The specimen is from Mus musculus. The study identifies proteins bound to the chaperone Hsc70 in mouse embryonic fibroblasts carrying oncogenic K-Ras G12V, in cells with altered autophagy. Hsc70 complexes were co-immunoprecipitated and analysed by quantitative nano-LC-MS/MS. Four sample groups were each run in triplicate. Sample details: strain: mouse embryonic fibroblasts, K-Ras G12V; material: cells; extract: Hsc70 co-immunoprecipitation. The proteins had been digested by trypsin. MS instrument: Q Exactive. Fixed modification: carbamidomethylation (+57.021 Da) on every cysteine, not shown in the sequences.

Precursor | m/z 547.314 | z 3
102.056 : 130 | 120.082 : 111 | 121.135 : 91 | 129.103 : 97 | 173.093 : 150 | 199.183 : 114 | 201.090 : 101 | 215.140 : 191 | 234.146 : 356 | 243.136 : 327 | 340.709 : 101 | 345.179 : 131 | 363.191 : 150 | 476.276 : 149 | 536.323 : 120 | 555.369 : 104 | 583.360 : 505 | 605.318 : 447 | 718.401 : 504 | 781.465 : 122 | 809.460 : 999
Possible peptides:
#1 ILRAEPEILELESK (confident, 99%)
PTMs: none
Formula: C73H126N18O24
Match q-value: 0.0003
Protein: A-kinase anchor protein 12 (Akap12, Q9WTQ5)
Observed mass: 1638.920 Da
Annotated peaks:
102.056	E immonium
129.103	y1-H2O
173.093	y3-H2O++
199.183	a2
201.090	AE internal
215.140	EI-CO internal
234.146	y2
243.136	EI internal
340.709	b6++
345.179	y3-H2O
363.191	y3
476.276	y4
555.369	a5
583.360	b5
605.318	y5
718.401	y6
781.465	a7
809.460	b7